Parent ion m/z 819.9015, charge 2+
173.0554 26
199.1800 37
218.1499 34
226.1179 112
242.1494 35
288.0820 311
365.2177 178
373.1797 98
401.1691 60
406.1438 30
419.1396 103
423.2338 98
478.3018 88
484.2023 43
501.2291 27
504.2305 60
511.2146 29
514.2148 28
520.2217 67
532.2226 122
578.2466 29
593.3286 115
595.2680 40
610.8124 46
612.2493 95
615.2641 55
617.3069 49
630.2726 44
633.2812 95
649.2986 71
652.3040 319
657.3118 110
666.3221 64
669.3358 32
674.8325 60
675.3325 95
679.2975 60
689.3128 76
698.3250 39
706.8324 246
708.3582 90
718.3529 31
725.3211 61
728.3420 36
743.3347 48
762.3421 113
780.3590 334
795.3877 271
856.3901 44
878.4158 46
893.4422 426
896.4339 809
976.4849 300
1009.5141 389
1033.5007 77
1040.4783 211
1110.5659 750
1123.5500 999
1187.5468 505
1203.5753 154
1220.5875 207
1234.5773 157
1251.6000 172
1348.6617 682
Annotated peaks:
y(2) 218.1499
y(3) 365.2177
y(4) 478.3018
y(5) 593.3286
y(6) 708.3582
y(7) 795.3877
y(8) 896.4339
y(9) 1009.5141
y(10) 1110.5659
b(2) 173.0554
b(3) 288.0820
b(4) 401.1691
b(6) 630.2726
y(8)-H2O 878.4158
y(11)-H2O++ 610.8124
b(5)-H2O 511.2146
internal TSDD 419.1396
Candidate sequences:
#1 DGDLQTITSDDIFAK, probability 90%
Mods: none
Formula: C70H111N17O28
Precursor error: +6.1 ppm
Share of listed intensity explained: 33%
Bond coverage: 12 of 14
Order not shown by the fragments: D1-G2, A14-K15
Probably co-isolated: IIPQFM(ox)LQGGDFTR [z=2] - y(3) 423.2338, y(6) 652.3040, y(7) 780.3590, y(8) 893.4422, y(9) 1040.4783, y(10) 1187.5468

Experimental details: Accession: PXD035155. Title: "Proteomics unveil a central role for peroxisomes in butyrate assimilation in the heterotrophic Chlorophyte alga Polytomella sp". Species: Polytomella sp. SAG 198.80. The sample: strain: SAG 198.80; material: cells; medium: HBP medium with butyrate (1 gC/L); time: exponential growth phase. Digestion enzyme: trypsin. The instrument was Q Exactive HF.